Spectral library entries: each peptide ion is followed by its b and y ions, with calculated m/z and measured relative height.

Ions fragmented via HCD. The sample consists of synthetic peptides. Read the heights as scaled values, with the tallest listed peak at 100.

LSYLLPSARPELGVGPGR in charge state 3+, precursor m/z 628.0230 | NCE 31
[1292.707, 1] <y13>
[884.989, 13] <y17²⁺>
[881.484, 4] <y9>
[841.473, 14] <y16²⁺>
[784.431, 1] <y8>
[759.941, 17] <y15²⁺>
[703.399, 35] <y14²⁺>
[670.882, 1] <b12²⁺>
[655.389, 3] <y7>
[646.857, 100] <y13²⁺>
[598.331, 3] <y12²⁺>
[590.355, 3] <b5>
[542.305, 3] <y6>
[519.296, 1] <y10²⁺>
[485.283, 1] <y5>
[477.271, 8] <b4>
[386.215, 3] <y4>
[364.187, 19] <b3>
[232.140, 1] <y2>
[201.123, 9] <b2>
[175.119, 6] <y1>

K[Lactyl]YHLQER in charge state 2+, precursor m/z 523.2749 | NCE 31
[871.431, 3] <b6>
[845.426, 40] <y6>
[742.388, 6] <b5>
[682.363, 100] <y5>
[614.330, 11] <b4>
[545.304, 42] <y4>
[501.246, 40] <b3>
[436.219, 6] <b6²⁺>
[432.220, 42] <y3>
[423.217, 28] <y6²⁺>
[364.187, 16] <b2>
[341.685, 67] <y5²⁺>
[304.162, 16] <y2>
[175.119, 68] <y1>

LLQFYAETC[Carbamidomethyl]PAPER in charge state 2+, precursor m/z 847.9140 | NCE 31
[1468.653, 18] <y12>
[1340.594, 75] <y11>
[1193.526, 99] <y10>
[1126.524, 1] <b9>
[1030.462, 100] <y9>
[966.493, 1] <b8>
[959.425, 71] <y8>
[830.383, 67] <y7>
[791.372, 8] <y13²⁺>
[736.403, 4] <b6>
[729.335, 39] <y6>
[665.366, 5] <b5>
[569.304, 64] <y5>
[502.302, 16] <b4>
[480.216, 4] <y8²⁺>
[472.251, 9] <y4>
[401.214, 50] <y3>
[355.234, 73] <b3>
[304.162, 2] <y2>
[227.175, 63] <b2>
[175.119, 59] <y1>

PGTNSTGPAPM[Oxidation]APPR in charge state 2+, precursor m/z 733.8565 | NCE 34
[1097.541, 11] <y11>
[1010.509, 16] <y10>
[909.461, 31] <y9>
[852.440, 29] <y8>
[684.350, 33] <y6>
[370.172, 15] <b4>
[369.224, 15] <y3>
[272.172, 16] <y2>
[256.129, 9] <b3>
[175.119, 100] <y1>
[155.081, 55] <b2>

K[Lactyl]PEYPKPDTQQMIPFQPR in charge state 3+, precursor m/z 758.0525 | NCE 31
[1682.868, 1] <y14>
[1628.799, 1] <b13>
[1457.721, 3] <y12>
[1384.674, 2] <b11>
[1256.616, 2] <b10>
[1245.641, 1] <y10>
[1144.593, 2] <y9>
[1128.557, 1] <b9>
[1049.519, 1] <b17²⁺>
[1036.517, 6] <y17²⁺>
[1027.510, 3] <b8>
[1016.535, 7] <y8>
[987.991, 1] <y16²⁺>
[888.476, 15] <y7>
[863.429, 1] <b14²⁺>
[841.938, 11] <y14²⁺>
[815.430, 2] <b6>
[757.436, 100] <y6>
[692.841, 11] <b11²⁺>
[644.352, 92] <y5>
[628.812, 4] <b10²⁺>
[590.282, 12] <b4>
[547.299, 5] <y4>
[514.258, 2] <b8²⁺>
[427.219, 14] <b3>
[400.230, 4] <y3>
[379.221, 1] <y6²⁺>
[322.679, 16] <y5²⁺>
[298.176, 15] <b2>
[272.172, 9] <y2>
[175.119, 10] <y1>

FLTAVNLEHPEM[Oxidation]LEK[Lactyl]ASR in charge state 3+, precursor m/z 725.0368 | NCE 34
[1414.663, 12] <y11>
[1285.620, 29] <y10>
[1148.562, 100] <y9>
[1051.509, 7] <y8>
[956.975, 68] <y16²⁺>
[906.451, 26] <y15²⁺>
[870.933, 46] <y14²⁺>
[821.399, 37] <y13²⁺>
[775.431, 8] <y6>
[764.377, 21] <y12²⁺>
[707.835, 15] <y11²⁺>
[662.347, 11] <y5>
[643.314, 36] <y10²⁺>
[574.784, 13] <y9²⁺>
[533.304, 17] <y4>
[433.245, 8] <b4>
[362.207, 18] <b3>
[333.188, 6] <y3>
[261.160, 72] <b2>
[175.119, 53] <y1>